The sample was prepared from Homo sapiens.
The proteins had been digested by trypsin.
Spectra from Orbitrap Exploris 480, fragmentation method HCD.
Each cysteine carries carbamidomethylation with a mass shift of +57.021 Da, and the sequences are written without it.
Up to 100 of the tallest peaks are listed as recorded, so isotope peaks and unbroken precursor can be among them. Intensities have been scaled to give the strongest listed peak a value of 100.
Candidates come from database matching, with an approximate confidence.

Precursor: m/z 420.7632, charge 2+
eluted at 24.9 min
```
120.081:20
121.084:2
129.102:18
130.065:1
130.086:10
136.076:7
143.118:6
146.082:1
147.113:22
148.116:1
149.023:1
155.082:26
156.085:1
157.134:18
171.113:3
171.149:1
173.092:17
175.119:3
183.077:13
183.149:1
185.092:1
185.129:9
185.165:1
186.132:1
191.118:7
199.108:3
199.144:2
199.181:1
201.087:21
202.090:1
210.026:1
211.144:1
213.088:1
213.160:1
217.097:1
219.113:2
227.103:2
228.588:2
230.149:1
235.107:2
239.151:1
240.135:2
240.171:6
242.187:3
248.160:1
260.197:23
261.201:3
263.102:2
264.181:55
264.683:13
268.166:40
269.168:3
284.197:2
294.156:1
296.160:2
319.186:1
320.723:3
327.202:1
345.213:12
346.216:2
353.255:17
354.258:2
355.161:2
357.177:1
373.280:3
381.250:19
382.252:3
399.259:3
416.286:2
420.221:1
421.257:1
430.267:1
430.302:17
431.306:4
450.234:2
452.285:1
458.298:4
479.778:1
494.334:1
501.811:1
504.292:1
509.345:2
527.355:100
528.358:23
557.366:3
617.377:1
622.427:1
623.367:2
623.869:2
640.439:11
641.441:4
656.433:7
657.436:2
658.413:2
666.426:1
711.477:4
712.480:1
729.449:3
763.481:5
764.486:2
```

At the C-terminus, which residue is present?
Lysine (K)

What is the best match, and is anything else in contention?
EALPGIIK
Probability correct: 0.99

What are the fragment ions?
- y1-H2O, 129.10
- y1-NH3, 130.09
- internal GI-CO, 143.12
- y1, 147.11
- y1+i, 148.12
- internal PG, 155.08
- internal PG+i, 156.09
- internal AL-CO, 157.13
- internal GI, 171.11
- a2, 173.09
- b2-H2O, 183.08
- internal LP-CO, 183.15
- internal AL, 185.13
- internal AL+i, 186.13
- b2, 201.09
- b2+i, 202.09
- internal LP, 211.14
- y2-H2O, 242.19
- y2, 260.20
- y2+i, 261.20
- y5^2, 264.18
- y5^2+i, 264.68
- internal LPG, 268.17
- internal LPG+i, 269.17
- internal GII, 284.20
- b3-H2O, 296.16
- y6^2, 320.72
- y3, 373.28
- internal LPGI, 381.25
- internal LPGI+i, 382.25
- y4, 430.30
- y4+i, 431.31
- b5-H2O, 450.23
- y5, 527.36
- y5+i, 528.36
- y6, 640.44
- y6+i, 641.44
- y7, 711.48
- y7+i, 712.48

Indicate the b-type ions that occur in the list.
b2.

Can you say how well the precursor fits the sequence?
Calc. m/z 420.7631, error +0.2 ppm.

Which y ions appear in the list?
y1, y2, y3, y4, y5, y6 and y7.